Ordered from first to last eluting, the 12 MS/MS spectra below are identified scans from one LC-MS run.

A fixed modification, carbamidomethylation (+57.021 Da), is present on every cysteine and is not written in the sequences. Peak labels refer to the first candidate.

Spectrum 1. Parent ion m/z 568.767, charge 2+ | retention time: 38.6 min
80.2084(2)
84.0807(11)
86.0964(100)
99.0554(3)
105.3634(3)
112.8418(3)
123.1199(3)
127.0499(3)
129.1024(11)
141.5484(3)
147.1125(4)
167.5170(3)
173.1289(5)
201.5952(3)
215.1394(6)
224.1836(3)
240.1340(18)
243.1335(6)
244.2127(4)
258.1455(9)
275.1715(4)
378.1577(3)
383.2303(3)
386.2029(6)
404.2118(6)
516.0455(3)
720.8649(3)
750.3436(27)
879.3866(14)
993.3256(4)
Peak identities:
imm. K-NH3: 84.08
imm. L/I: 86.10
b2-H2O: 127.05
y1-H2O: 129.10
y1: 147.11
int. LE-CO: 215.14
b3-H2O: 240.13
int. LE: 243.13
b3: 258.15
y2: 275.17
y3-H2O: 386.20
y3: 404.21
y6: 750.34
y7: 879.39
Best hit: GSLESCVEQK - 0.99

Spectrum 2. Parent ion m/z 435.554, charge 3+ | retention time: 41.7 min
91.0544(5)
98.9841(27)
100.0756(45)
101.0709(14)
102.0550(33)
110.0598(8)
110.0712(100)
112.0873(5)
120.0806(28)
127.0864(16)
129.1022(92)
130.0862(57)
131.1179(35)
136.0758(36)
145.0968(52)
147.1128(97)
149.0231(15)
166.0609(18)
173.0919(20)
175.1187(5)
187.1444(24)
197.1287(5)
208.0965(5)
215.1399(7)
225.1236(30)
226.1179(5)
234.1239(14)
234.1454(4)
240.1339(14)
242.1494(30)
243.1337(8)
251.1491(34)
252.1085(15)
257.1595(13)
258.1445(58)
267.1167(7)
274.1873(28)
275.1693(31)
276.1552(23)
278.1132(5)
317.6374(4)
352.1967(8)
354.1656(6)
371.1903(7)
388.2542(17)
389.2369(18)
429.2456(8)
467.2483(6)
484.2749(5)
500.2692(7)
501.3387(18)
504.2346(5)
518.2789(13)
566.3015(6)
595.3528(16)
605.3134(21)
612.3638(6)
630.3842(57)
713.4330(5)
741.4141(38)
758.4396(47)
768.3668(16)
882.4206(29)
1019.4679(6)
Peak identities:
imm. E: 102.06
imm. H: 110.07
y1-H2O: 129.10
y1-NH3: 130.09
imm. Y: 136.08
a2: 145.10
y1: 147.11
b2: 173.09
y2-H2O: 258.14
y2: 276.16
int. TLH: 352.20
y3: 389.24
y4-H2O: 500.27
y4: 518.28
y5: 605.31
y7: 882.42
y8: 1019.47
Best hit: ATLHNYSEIEK - 0.99

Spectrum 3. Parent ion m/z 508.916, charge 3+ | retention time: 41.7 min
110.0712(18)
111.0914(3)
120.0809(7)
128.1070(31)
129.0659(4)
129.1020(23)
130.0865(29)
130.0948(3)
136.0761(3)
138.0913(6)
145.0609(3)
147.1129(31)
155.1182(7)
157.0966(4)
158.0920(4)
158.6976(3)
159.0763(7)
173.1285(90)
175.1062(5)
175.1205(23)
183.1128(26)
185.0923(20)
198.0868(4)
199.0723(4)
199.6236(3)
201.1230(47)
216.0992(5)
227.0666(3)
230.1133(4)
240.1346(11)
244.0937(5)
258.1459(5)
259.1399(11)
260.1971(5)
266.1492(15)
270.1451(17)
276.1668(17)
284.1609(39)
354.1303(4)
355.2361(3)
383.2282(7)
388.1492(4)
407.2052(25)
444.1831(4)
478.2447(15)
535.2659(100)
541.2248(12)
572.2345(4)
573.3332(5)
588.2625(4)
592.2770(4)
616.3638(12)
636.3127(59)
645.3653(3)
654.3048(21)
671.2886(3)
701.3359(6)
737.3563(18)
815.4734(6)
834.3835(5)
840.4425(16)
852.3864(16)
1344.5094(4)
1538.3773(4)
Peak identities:
int. GA: 129.07
int. VG-CO: 129.10
int. GS: 145.06
int. VG: 157.10
y1-NH3: 158.09
int. TG: 159.08
a2: 173.13
y1: 175.12
b2-H2O: 183.11
int. SQ-H2O: 198.09
b2: 201.12
int. SQ: 216.10
int. TGA: 230.11
int. TVG-H2O: 240.13
int. QD: 244.09
int. TVG: 258.15
y2-NH3: 259.14
y2: 276.17
b3-H2O: 284.16
b4-H2O: 383.23
int. GSQD: 388.15
y3: 407.21
y4: 478.24
y5: 535.27
y6: 636.31
y13-NH3 2+: 654.30
y7: 737.36
y8-H2O: 834.38
y8: 852.39
Best hit: VTTVGSQDTTGAMTR - 0.99

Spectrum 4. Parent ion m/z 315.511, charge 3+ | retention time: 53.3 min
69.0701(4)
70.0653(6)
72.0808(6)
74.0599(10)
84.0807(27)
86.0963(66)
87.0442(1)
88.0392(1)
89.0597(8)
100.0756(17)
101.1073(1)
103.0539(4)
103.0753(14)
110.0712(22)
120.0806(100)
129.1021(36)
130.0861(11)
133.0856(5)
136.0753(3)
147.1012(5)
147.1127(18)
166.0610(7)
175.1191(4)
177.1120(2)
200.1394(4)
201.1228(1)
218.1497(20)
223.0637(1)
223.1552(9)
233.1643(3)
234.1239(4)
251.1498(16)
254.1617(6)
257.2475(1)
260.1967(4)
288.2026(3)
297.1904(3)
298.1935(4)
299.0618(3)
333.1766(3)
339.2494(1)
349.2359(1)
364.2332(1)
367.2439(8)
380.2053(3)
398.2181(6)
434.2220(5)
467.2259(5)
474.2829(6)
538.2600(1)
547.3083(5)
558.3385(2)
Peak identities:
y1 2+: 74.06
imm. K-NH3: 84.08
imm. L/I: 86.10
imm. D: 88.04
imm. K: 101.11
imm. H: 110.07
imm. F: 120.08
y1-H2O: 129.10
y1-NH3: 130.09
y1: 147.11
y2-H2O: 200.14
y2-NH3: 201.12
y2: 218.15
int. IH-CO: 223.16
a2: 233.16
int. IH: 251.15
y3: 333.18
int. IHI: 364.23
b3-H2O: 380.21
b3: 398.22
y4: 434.22
int. HITD: 467.23
y5: 547.31
Best hit: FIHITDAK - 0.99

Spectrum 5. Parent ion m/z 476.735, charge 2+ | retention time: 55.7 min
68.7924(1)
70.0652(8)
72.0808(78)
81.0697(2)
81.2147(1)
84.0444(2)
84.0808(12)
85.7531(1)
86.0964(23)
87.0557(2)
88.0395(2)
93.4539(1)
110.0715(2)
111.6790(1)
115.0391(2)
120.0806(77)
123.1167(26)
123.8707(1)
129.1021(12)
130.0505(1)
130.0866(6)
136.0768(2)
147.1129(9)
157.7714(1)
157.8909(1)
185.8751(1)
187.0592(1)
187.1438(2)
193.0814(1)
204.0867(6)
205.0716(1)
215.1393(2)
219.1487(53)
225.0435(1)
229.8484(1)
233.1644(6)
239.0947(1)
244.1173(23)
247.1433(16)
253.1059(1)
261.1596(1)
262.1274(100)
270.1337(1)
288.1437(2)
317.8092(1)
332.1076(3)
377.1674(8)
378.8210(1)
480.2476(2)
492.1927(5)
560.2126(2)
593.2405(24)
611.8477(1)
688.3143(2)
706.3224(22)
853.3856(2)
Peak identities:
imm. V: 72.08
imm. K-NH3: 84.08
imm. L/I: 86.10
imm. D: 88.04
imm. F: 120.08
y1-H2O: 129.10
y1-NH3: 130.09
y1: 147.11
int. IT-CO: 187.14
int. IT: 215.14
a2: 219.15
int. FI-CO: 233.16
b2: 247.14
int. FI: 261.16
int. TDD: 332.11
y3: 377.17
y4: 492.19
y5: 593.24
y6-H2O: 688.31
y6: 706.32
y7: 853.39
Best hit: VFITDDDK - 0.99

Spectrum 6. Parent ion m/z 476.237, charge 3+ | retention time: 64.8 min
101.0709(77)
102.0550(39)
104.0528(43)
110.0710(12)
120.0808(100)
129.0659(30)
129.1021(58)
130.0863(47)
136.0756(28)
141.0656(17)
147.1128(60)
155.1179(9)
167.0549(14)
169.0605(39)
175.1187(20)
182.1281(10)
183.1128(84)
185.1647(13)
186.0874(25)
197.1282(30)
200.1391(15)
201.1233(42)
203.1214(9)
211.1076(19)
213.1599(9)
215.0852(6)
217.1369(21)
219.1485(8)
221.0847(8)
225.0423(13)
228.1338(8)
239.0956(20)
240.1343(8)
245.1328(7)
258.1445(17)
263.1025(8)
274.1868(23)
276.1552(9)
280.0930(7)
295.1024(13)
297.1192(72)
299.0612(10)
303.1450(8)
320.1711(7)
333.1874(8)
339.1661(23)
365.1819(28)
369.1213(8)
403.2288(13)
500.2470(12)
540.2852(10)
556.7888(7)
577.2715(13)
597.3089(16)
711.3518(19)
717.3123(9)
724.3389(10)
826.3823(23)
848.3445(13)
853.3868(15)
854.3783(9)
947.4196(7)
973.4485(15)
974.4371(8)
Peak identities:
imm. Q: 101.07
a1: 102.06
imm. F: 120.08
y1-H2O: 129.10
y1-NH3: 130.09
imm. Y: 136.08
y1: 147.11
b2-H2O: 169.06
y2-H2O: 258.14
y2: 276.16
b3-H2O: 297.12
b6-H2O 2+: 365.18
y7 2+: 500.25
y8 2+: 556.79
int. YRQE: 577.27
Best hit: EGQIYRQEFEK - 0.90

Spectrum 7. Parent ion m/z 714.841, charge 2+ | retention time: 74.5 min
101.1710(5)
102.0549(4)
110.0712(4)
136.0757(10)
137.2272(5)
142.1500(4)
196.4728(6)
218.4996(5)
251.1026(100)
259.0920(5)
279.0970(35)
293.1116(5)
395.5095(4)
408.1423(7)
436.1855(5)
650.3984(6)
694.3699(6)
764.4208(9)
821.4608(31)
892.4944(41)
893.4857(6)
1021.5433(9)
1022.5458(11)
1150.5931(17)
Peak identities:
imm. E: 102.05
imm. Y: 136.08
a2: 251.10
int. EE: 259.09
b2: 279.10
int. YE: 293.11
b3: 408.14
y5: 650.40
y7: 821.46
y8: 892.49
y9: 1021.54
y9 isotope: 1022.55
y10: 1150.59
Best hit: DYEEAGNYAIRK - 0.90

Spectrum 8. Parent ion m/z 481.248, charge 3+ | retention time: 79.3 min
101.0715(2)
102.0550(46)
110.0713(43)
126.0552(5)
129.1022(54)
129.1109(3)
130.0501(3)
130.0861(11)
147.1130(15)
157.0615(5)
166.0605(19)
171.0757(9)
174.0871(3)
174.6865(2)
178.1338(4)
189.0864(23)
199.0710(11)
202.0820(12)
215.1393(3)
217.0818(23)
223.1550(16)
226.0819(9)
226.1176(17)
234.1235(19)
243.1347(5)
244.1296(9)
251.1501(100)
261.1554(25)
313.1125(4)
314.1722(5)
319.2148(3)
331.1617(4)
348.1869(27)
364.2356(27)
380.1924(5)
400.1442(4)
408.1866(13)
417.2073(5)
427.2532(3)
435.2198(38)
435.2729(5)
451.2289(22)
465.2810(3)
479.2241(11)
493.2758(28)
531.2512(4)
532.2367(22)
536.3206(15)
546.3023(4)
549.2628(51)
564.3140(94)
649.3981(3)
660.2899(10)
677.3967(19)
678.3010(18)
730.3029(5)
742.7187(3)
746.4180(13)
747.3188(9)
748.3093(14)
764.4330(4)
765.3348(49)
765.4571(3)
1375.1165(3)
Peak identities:
imm. E: 102.06
imm. H: 110.07
y1-H2O: 129.10
y1-NH3: 130.09
y1: 147.11
int. NS-CO: 174.09
int. SE-CO: 189.09
int. SE-H2O: 199.07
int. NS: 202.08
int. IE-CO: 215.14
int. SE: 217.08
a2: 223.16
int. IE: 243.13
y2-NH3: 244.13
b2: 251.15
y2: 261.16
int. IEA: 314.17
y3-NH3: 331.16
y3: 348.19
b3: 364.24
int. HIE: 380.19
y4-H2O: 417.21
int. IEAL: 427.25
y4: 435.22
int. HIEA: 451.23
a4: 465.28
b4: 493.28
y5-H2O: 531.25
y5-NH3: 532.24
a5: 536.32
b5-H2O: 546.30
y5: 549.26
b5: 564.31
a6: 649.40
y6-H2O: 660.29
b6: 677.40
y6: 678.30
b7-H2O: 746.42
y7-H2O: 747.32
y7-NH3: 748.31
b7: 764.43
y7: 765.33
Best hit: LHIEALSENSSNK - 0.99

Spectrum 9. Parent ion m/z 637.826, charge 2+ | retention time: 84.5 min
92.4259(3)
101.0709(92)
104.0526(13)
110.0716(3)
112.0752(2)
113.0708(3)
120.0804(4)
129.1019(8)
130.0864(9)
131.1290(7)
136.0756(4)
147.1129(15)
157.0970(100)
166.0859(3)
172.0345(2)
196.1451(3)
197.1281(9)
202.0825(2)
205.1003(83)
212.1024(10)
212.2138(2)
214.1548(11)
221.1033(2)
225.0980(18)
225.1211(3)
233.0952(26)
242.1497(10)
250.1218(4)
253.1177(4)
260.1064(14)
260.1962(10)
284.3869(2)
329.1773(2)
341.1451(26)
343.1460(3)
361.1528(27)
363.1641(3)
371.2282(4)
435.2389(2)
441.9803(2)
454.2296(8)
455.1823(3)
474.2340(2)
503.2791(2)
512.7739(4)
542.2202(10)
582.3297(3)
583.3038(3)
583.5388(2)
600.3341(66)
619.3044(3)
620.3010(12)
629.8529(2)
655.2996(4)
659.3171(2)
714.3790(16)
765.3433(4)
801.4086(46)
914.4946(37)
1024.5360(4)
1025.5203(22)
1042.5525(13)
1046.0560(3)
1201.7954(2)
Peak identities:
imm. Q: 101.07
imm. M: 104.05
y1-H2O: 129.10
y1-NH3: 130.09
y1: 147.11
int. SN: 202.08
a2: 205.10
int. NP: 212.10
int. QL-CO: 214.15
b2: 233.10
int. QL: 242.15
int. MQ: 260.11
y2: 260.20
int. PNE: 341.15
b3-H2O: 343.15
b3: 361.15
y3-H2O: 371.23
int. PNEI: 454.23
b4: 474.23
y4: 503.28
y9-H2O 2+: 512.77
y5-H2O: 582.33
y5-NH3: 583.30
y5: 600.33
y6: 714.38
y7: 801.41
y8: 914.49
y9-H2O: 1024.54
y9-NH3: 1025.52
y9: 1042.55
Best hit: TMQLSNPNEIK - 0.99

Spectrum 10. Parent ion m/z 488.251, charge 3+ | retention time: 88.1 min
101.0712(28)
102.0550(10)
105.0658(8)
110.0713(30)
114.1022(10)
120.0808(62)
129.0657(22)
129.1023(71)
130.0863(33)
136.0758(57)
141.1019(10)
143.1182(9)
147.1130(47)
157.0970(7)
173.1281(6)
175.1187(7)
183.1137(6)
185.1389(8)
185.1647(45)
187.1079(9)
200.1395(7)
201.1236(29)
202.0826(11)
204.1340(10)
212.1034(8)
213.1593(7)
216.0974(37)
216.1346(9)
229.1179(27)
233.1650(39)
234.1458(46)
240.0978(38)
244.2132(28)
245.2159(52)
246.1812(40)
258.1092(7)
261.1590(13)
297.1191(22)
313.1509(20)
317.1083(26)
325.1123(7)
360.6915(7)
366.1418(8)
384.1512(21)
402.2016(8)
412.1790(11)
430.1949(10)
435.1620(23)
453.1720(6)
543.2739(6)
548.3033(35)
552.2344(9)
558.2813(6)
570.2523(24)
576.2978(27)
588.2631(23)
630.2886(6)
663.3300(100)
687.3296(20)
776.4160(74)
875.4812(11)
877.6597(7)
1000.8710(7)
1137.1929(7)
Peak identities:
imm. Q: 101.07
a1: 102.06
y1-H2O: 129.10
y1-NH3: 130.09
y1: 147.11
y2-H2O: 216.13
y2: 234.15
b2-H2O: 240.10
b2: 258.11
b3-H2O: 297.12
int. DSN: 317.11
b4-H2O: 384.15
int. SNIS: 402.20
int. LDSN: 430.19
y5: 548.30
b6-H2O: 570.25
b6: 588.26
y6: 663.33
b7: 687.33
y7: 776.42
y8: 875.48
Best hit: EQGSSVVLDSNISK - 0.99

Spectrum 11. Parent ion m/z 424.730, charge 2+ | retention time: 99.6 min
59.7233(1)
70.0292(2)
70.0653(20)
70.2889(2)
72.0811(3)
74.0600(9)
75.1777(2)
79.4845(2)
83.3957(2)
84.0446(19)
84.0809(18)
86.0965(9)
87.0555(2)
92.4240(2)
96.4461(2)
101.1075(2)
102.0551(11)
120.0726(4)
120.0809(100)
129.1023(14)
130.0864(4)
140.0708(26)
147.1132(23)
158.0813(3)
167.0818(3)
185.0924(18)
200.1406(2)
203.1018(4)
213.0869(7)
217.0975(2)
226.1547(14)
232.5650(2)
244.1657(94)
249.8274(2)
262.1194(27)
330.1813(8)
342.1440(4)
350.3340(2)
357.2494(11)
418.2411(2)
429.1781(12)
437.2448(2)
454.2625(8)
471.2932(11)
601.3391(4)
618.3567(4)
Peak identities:
imm. P: 70.07
imm. T: 74.06
imm. E-H2O: 84.04
imm. K-NH3: 84.08
imm. L/I: 86.10
imm. N: 87.06
imm. K: 101.11
a1: 102.06
imm. F: 120.08
y1-H2O: 129.10
y1-NH3: 130.09
y1: 147.11
a2: 203.10
b2-H2O: 213.09
y2-H2O: 226.15
y2: 244.17
int. FN: 262.12
y3: 357.25
y4-NH3: 454.26
y4: 471.29
y5-NH3: 601.34
y5: 618.36
Best hit: ETFNIPK - 0.98

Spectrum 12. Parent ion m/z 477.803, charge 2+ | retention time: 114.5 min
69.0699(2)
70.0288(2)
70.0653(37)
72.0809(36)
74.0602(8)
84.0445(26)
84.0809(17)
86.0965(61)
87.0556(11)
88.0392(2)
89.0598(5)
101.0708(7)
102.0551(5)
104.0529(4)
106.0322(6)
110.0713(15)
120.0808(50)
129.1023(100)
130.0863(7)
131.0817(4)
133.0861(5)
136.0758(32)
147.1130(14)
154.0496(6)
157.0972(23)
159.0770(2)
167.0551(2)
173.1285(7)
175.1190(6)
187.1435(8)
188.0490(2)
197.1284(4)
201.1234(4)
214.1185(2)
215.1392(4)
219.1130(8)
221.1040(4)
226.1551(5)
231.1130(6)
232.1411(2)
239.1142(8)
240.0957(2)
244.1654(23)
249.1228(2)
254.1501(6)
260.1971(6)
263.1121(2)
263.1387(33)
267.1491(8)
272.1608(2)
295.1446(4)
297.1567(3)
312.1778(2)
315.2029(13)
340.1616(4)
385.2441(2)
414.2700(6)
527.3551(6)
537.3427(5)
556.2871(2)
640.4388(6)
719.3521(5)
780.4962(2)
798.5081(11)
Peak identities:
imm. P: 70.07
imm. V: 72.08
imm. T: 74.06
imm. K-NH3: 84.08
imm. L/I: 86.10
a2: 129.10
y1-NH3: 130.09
int. GT-CO: 131.08
y1: 147.11
b2: 157.10
int. GT: 159.08
int. TI-CO: 187.14
int. TI-H2O: 197.13
b3: 214.12
int. TI: 215.14
y2-H2O: 226.16
y2: 244.17
int. GTI-H2O: 254.15
int. GTI: 272.16
b4-H2O: 297.16
y3: 315.20
int. GTIL: 385.24
y4: 414.27
y5: 527.36
y6: 640.44
y8-H2O: 780.50
y8: 798.51
Best hit: GVGTILVAPK - 0.99

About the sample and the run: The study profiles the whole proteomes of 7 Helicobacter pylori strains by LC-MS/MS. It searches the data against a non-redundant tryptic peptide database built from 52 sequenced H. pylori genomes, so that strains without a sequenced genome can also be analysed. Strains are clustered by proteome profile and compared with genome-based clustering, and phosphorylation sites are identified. Recorded for this sample: organism: Helicobacter pylori. Enzymatic digestion was performed using trypsin.